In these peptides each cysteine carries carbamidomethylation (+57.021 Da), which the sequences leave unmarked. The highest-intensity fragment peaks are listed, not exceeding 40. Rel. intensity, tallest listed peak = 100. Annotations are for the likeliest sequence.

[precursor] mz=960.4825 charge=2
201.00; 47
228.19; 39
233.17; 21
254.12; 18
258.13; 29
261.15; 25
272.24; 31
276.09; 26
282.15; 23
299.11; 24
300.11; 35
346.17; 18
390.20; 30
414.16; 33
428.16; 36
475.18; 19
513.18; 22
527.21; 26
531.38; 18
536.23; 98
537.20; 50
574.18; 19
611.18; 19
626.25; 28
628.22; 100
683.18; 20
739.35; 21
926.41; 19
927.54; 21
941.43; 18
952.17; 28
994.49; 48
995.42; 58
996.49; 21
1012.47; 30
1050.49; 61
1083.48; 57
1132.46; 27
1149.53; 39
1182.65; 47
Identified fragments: 276.09 is y2 +EK, 536.23 is y4 +PY, 683.18 is y5 +F, 994.49 is y8 +PDV, 201.00 is b2 +EA, 300.11 is b3 +V, 428.16 is b4 +Q, 926.41 is b8, 258.13 is y2-H2O, 282.15 is b3-H2O, 272.24 is a3, 513.18 is a5
Peptide: EAVQITFHPDVFPYEK (confidence 90%)
Elemental formula: C91H130N20O26
Mass error: +2.0 ppm
Explained intensity: 32%
Cleavages seen: 7 of 15
Protein: Peptide methionine sulfoxide reductase MsrA (msrA, P54154)
Position in protein: 57-72
Protein's organism: Bacillus subtilis
Precursor neutral mass: 1918.950 Da
Stretches of unproven order: E1-A2, I5-H8, P9-V11, P13-Y14, E15-K16

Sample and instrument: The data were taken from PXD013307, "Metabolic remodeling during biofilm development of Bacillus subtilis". The sample comes from Bacillus subtilis subsp. subtilis NCIB 3610 = ATCC 6051 = DSM 10. Conditions of this sample: strain: NCIB 3610; material: pellicle biofilm cells; time: 28 h. The protease here was trypsin. Fragmentation type: HCD. MS2 resolution: low (0.5 m/z tolerance).